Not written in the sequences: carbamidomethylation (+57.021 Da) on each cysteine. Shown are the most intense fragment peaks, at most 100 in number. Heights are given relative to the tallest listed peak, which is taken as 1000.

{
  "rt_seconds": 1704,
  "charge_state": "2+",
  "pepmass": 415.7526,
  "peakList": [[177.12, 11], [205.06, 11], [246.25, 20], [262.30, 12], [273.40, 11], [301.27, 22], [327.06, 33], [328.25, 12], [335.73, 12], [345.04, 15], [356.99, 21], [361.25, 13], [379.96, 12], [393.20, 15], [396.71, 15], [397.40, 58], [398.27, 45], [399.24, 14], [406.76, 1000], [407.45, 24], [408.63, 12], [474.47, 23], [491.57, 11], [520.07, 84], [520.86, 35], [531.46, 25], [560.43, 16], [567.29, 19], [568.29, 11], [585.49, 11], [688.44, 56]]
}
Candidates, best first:
  AATLIDVK (prob. 99%)
Modified residues: none | Intensity explained: 65% | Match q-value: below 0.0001 | Measured neutral mass: 829.491 Da
Annotated peaks: 246.25 (y2) | 406.76 (parent-H2O^2) | 474.47 (y4) | 688.44 (y6)

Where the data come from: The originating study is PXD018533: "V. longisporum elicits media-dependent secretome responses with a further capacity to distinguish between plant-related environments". Origin (species): Verticillium longisporum. Experimental condition: strain: Vl43; material: culture supernatant (exoproteome); medium: simulated xylem medium; time: 4 days in test medium after 4 days pre-culture. The sample was digested using trypsin. Instrument: LTQ Orbitrap Velos (fragmentation by CID). Fragments were measured at unit resolution, so match them within 0.5 m/z.